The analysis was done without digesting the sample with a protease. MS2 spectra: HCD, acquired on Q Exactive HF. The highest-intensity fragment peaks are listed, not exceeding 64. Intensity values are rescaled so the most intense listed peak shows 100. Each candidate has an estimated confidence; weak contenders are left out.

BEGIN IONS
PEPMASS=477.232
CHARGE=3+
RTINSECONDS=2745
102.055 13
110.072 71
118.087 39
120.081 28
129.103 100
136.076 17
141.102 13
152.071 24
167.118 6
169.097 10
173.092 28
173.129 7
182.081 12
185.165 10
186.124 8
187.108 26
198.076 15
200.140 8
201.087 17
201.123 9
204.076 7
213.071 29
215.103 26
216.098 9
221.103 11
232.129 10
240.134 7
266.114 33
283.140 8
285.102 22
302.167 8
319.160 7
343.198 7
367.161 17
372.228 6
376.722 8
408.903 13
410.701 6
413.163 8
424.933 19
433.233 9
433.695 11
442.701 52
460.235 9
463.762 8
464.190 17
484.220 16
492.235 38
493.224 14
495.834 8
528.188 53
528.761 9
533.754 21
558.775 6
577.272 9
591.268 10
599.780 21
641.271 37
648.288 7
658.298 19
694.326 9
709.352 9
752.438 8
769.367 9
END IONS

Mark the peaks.
118.087 → y1+ +V
232.129 → y2+ +N
285.102 → b2+ +HM(ox)
413.163 → b3+ +Q
528.188 → b4+ +D
641.271 → b5+ +L
769.367 → b6+ +K
442.701 → b7++ +D
492.235 → b8++ +V
599.780 → b10++ +TN
215.103 → y2-NH3+
221.103 → b2-CH4SO+
198.076 → b3-H2O++
464.190 → b4-CH4SO+
577.272 → b5-CH4SO+
433.695 → b7-H2O++
533.754 → b9-H2O++
591.268 → b10-NH3++
648.288 → b11-NH3++
343.198 → int(KDV)
110.072 → H immonium

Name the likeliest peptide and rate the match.
HM(ox)QDLKDVTNNV (confident)

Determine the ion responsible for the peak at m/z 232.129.
You are looking at y2+ at m/z 232.129, which corresponds to the last 2 residues (NV), charge 1+.

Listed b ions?
b2, b3, b4, b5, b6, b7, b8 and b10.